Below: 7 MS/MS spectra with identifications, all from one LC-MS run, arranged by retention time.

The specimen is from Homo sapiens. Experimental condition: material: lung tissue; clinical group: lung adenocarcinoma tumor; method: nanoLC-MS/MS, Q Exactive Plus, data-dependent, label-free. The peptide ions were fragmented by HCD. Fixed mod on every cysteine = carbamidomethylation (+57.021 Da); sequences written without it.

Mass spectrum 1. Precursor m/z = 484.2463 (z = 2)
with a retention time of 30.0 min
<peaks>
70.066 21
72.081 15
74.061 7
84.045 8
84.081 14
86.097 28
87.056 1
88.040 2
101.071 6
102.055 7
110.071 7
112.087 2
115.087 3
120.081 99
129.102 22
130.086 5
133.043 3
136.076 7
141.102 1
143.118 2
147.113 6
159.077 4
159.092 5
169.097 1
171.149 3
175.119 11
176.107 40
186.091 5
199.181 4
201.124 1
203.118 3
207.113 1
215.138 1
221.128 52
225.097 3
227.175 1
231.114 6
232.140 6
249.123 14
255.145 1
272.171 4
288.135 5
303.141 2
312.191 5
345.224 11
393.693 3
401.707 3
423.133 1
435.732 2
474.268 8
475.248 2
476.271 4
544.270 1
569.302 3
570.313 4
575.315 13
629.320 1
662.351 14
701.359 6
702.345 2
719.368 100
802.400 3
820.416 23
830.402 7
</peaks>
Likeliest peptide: FTGSTEIGR
How sure: confident
Share of listed intensity explained: 66%; Backbone bonds with an ion: 8 of 8; From protein: Aldehyde dehydrogenase, mitochondrial (ALDH2, P05091); Protein positions: 260-268; Species: Homo sapiens
Identified fragments: y7 at 719.368, Imm-F at 120.081, a2 at 221.128, Imm-L/I at 86.097, y8 at 820.416, b2 at 249.123, y6 at 662.351, y5 at 575.315, y1 at 175.119, y3 at 345.224, Imm-E-H2O at 84.045, y4 at 474.268, Imm-T at 74.061, Imm-E at 102.055, y7-H2O at 701.359, y2 at 232.140, b2-H2O at 231.114, b3-H2O at 288.135, TG internal at 159.077, y8-H2O at 802.400, y8-H2O(2+) at 401.707, y7-NH3 at 702.345, Imm-R-NH3 at 112.087

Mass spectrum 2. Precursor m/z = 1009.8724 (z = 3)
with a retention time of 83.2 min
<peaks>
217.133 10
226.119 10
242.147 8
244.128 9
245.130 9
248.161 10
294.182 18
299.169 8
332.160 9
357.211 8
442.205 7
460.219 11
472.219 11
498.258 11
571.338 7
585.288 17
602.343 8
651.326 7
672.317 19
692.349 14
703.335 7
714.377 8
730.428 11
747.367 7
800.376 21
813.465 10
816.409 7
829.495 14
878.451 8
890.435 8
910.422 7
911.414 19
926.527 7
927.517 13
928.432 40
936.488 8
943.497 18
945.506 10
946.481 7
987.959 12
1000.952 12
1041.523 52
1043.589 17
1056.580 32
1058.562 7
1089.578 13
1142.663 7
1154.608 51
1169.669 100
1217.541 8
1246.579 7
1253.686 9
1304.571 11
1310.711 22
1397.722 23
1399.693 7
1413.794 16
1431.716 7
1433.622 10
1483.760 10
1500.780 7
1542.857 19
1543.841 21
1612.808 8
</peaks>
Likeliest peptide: (+42.01)-SVLVNGHPVLLPFSQSGVLIQQSSSYTK
How sure: fairly confident
Share of listed intensity explained: 54%; Backbone bonds with an ion: 13 of 27; From protein: Mucin-5AC (MUC5AC, P98088); Protein positions: 151-178; Species: Homo sapiens
Identified fragments: b22-H2O(2+) at 1169.669, y9 at 1041.523, y10 at 1154.608, y8 at 928.432, y13 at 1397.722, y12 at 1310.711, y7 at 800.376, y6 at 672.317, y8-NH3 at 911.414, y5 at 585.288, b9-H2O at 927.517, PFSQ internal at 460.219, y4 at 498.258, b9 at 945.506, PF-CO internal at 217.133, y2 at 248.161, SGV-H2O internal at 226.119, PFS internal at 332.160, y11 at 1253.686, PF internal at 245.130, SGV internal at 244.128, y15 at 1612.808, IQ internal at 242.147, SGVL internal at 357.211, y8-H2O at 910.422

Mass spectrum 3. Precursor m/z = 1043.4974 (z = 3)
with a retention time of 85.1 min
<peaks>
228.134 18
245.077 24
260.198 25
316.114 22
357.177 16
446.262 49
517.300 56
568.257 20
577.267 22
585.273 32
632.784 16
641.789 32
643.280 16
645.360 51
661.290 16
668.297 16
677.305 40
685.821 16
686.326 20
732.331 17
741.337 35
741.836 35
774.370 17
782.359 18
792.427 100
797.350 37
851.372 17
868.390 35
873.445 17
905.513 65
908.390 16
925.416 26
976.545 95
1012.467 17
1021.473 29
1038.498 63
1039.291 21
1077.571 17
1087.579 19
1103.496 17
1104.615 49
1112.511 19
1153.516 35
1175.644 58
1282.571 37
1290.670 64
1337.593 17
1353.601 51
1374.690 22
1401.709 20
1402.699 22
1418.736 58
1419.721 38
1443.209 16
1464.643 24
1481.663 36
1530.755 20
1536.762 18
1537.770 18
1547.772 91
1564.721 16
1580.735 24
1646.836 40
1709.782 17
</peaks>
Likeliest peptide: QANRDPDAGIDEAQVEQDAQALFQAGELK as its M+1 isotope
How sure: fairly confident
Also possible: QANRDPDAGIDEAQVEQ(+0.98)DAQALFQAGELK [doubtful]
Share of listed intensity explained: 84%; Backbone bonds with an ion: 21 of 28; From protein: Annexin A5 (ANXA5, P08758); Protein positions: 158-186; Species: Homo sapiens
Identified fragments for the leading candidate: y7 at 792.427, y9 at 976.545, y14 at 1547.772, y8 at 905.513, y12 at 1290.670, b10 at 1038.498, y13 at 1418.736, y11 at 1175.644, y5 at 517.300, b13 at 1353.601, y6 at 645.360, y10 at 1104.615, y4 at 446.262, b13(2+) at 677.305, y15 at 1646.836, b12 at 1282.571, b7 at 797.350, b14 at 1481.663, b14(2+) M+1 at 741.836, b14(2+) at 741.337, b11 at 1153.516, b8 at 868.390, b12(2+) at 641.789, b5 at 585.273, b10-NH3 at 1021.473, b9 at 925.416, y2 at 260.198, b15 at 1580.735, b14-NH3 at 1464.643, DE internal at 245.077, DEA internal at 316.114, b11(2+) at 577.267, b5-NH3 at 568.257, y13-NH3 at 1401.709, y14-NH3 at 1530.755, y10-NH3 at 1087.579, QV internal at 228.134, b15-NH3(2+) at 782.359, b8-NH3 at 851.372, b19(2+) at 1012.467, b16 at 1709.782, b21-NH3(2+) at 1103.496, b14-H2O(2+) at 732.331, QVE internal at 357.177, b9-NH3 at 908.390, b12-H2O(2+) at 632.784, b13-H2O(2+) at 668.297

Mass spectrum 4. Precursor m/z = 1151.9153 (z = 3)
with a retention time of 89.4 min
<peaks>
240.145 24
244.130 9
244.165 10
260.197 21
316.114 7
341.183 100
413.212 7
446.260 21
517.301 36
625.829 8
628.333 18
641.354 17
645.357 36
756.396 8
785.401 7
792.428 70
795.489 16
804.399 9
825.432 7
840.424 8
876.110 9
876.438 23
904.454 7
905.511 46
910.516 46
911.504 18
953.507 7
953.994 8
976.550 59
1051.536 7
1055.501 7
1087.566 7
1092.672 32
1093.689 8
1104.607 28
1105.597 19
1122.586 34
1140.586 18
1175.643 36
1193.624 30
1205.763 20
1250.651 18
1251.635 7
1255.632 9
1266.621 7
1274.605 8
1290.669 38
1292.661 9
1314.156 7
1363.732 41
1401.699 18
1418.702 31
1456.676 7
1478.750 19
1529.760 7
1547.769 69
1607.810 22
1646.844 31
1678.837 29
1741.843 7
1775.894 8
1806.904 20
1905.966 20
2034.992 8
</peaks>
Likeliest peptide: VLLQANRDPDAGIDEAQVEQDAQALFQAGELK as its M+1 isotope
How sure: fairly confident
Share of listed intensity explained: 65%; Backbone bonds with an ion: 22 of 31; From protein: Annexin A5 (ANXA5, P08758); Protein positions: 155-186; Species: Homo sapiens
Identified fragments: y7 at 792.428, y14 at 1547.769, y9 at 976.550, b8 at 910.516, y8 at 905.511, b13 at 1363.732, y12 at 1290.669, y11 at 1175.643, y6 at 645.357, y5 at 517.301, b10 at 1122.586, y15 at 1646.844, b11 at 1193.624, b16 at 1678.837, y10 at 1104.607, b15 at 1607.810, y2 at 260.197, y4 at 446.260, b18 at 1905.966, b17 at 1806.904, b14 at 1478.750, y13-NH3 at 1401.699, b12 at 1250.651, y6-NH3 at 628.333, b7 at 795.489, b15(2+) at 804.399, b19 at 2034.992, b24(2+) at 1274.605, b12(2+) at 625.829, y10-NH3 at 1087.566, DEA internal at 316.114, y14-H2O at 1529.760

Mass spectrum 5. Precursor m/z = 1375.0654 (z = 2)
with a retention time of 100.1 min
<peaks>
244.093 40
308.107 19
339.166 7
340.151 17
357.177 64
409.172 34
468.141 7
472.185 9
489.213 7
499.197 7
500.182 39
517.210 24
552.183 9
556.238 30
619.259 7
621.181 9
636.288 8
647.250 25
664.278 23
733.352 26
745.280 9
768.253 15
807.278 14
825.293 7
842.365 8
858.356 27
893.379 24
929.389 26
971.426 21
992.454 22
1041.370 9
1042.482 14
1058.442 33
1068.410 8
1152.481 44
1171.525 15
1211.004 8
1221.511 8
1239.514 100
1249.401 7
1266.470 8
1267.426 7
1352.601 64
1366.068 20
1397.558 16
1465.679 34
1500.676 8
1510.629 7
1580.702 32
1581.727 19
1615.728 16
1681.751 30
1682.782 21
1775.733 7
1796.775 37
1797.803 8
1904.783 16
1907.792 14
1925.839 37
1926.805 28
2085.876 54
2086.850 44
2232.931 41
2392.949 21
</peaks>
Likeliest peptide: QDLCFCEDTDLLSCVCHTLAEY
How sure: confident
Share of listed intensity explained: 67%; Backbone bonds with an ion: 15 of 21; From protein: Mucin-5AC (MUC5AC, P98088); Protein positions: 293-314; Species: Homo sapiens
Identified fragments: y10 at 1239.514, y11 at 1352.601, b3 at 357.177, y17 at 2085.876, y9 at 1152.481, y18 at 2232.931, b2 at 244.093, b4-NH3 at 500.182, y16 at 1925.839, y15 at 1796.775, y12 at 1465.679, y13 at 1580.702, y14 at 1681.751, y6 at 733.352, b5-NH3 at 647.250, y7 at 893.379, b4 at 517.210, b5 at 664.278, y8 at 992.454, y19 at 2392.949, precursor-H2O(2+) at 1366.068, CF internal at 308.107, b3-NH3 at 340.151, b11 at 1397.558, b6-NH3 at 807.278, y16-H2O at 1907.792, y10-H2O at 1221.511, b17-H2O(2+) at 1068.410, b20-H2O(2+) at 1211.004, a4 at 489.213, b12 at 1510.629, b10-NH3 at 1267.426, b3-H2O at 339.166, b4-H2O at 499.197, CFC internal at 468.141

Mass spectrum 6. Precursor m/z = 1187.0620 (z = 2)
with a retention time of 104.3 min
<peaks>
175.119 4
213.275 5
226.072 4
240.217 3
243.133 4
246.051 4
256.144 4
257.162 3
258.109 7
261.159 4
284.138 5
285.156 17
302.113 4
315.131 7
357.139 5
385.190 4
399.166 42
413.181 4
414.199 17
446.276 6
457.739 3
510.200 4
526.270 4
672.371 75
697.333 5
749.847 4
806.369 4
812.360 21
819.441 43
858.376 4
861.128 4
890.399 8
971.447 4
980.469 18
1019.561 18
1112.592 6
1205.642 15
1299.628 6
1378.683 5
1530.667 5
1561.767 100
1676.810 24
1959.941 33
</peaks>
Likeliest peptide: VGQEPWDPSGDWSIFPEWLK
How sure: fairly confident
Share of listed intensity explained: 85%; Backbone bonds with an ion: 9 of 19; From protein: Carboxymethylenebutenolidase homolog (CMBL, Q96DG6); Protein positions: 80-99; Species: Homo sapiens
Identified fragments: y13 at 1561.767, y5 at 672.371, y6 at 819.441, PWD internal at 399.166, y16 at 1959.941, y14 at 1676.810, b7 at 812.360, y8 at 1019.561, y16(2+) at 980.469, b4 at 414.199, b3 at 285.156, y9 at 1205.642, GQE internal at 315.131, QE internal at 258.109, y3 at 446.276, b6 at 697.333, PW internal at 284.138, DPSG internal at 357.139, EPW internal at 413.181, PEWL internal at 526.270, IF internal at 261.159, WD internal at 302.113, PW-CO internal at 256.144, a3 at 257.162

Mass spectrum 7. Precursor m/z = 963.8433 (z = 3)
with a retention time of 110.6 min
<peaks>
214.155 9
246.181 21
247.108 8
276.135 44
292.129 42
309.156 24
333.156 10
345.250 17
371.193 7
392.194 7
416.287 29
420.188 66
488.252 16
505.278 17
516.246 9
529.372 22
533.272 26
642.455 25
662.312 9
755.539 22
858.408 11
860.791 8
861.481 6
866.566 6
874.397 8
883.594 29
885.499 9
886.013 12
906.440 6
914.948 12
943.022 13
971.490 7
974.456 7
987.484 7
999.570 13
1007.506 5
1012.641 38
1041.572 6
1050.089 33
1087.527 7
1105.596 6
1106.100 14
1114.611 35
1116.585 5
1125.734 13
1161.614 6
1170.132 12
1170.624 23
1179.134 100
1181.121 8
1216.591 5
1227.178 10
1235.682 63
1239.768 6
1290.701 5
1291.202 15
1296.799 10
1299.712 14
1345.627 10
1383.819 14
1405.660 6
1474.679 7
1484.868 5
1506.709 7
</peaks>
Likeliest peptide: SGFQIEETIDRETSGNLEQLLLAVVK
How sure: confident
Share of listed intensity explained: 82%; Backbone bonds with an ion: 20 of 25; From protein: Annexin A5 (ANXA5, P08758); Protein positions: 217-242; Species: Homo sapiens
Identified fragments: y21(2+) at 1179.134, b4 at 420.188, y22(2+) at 1235.682, FQ internal at 276.135, b3 at 292.129, y9 at 1012.641, y20(2+) at 1114.611, y19(2+) at 1050.089, y8 at 883.594, y4 at 416.287, b5 at 533.272, y6 at 642.455, y21-NH3(2+) at 1170.624, y7 at 755.539, y5 at 529.372, y2 at 246.181, y3 at 345.250, a5 at 505.278, y23-H2O(2+) M+1 at 1291.202, y13 at 1383.819, y23(2+) at 1299.712, y20-NH3(2+) at 1106.100, y17(2+) at 943.022, y18(2+) at 999.570, y10 at 1125.734, y21-H2O(2+) at 1170.132, GFQ internal at 333.156, y12 at 1296.799, b5-NH3 at 516.246, b6 at 662.312, b8-H2O at 874.397, a4 at 392.194, QIE internal at 371.193, b9-H2O at 987.484, b13 at 1506.709, y19-NH3(2+) at 1041.572, y8-NH3 at 866.566, y11 at 1239.768, b12 at 1405.660, y20-H2O(2+) at 1105.596, y14 at 1484.868, y23-H2O(2+) at 1290.701